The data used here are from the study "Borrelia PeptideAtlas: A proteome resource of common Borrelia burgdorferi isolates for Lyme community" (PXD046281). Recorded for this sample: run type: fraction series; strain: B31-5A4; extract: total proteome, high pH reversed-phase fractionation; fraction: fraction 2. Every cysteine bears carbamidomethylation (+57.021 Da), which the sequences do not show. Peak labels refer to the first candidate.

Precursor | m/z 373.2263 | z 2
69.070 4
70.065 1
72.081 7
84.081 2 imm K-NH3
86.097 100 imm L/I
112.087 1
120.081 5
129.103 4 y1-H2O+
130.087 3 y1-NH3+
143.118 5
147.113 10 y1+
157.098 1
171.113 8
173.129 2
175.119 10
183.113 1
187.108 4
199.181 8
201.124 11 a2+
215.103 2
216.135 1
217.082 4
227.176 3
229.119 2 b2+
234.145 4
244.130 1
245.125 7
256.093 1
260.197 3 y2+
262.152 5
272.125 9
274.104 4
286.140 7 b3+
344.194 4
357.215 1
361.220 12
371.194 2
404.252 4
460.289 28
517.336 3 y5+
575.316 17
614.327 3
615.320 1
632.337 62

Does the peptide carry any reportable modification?
Yes, report deamidation on N1.

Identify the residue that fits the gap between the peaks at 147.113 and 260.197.
They sit 113.084 apart, and that matches leucine or isoleucine (L/I) (residue mass 113.084).

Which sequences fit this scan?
{"N[Deamidated]IGSIIK": "98%"}

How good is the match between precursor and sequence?
We calculate m/z 373.2264, so the error is -0.1 ppm.

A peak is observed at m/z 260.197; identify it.
For m/z 260.197, the assignment is y2+: the last 2 residues (IK), charge 1+.

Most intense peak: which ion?
The m/z 86.097 peak is imm L/I, meaning the immonium ion of leucine or isoleucine.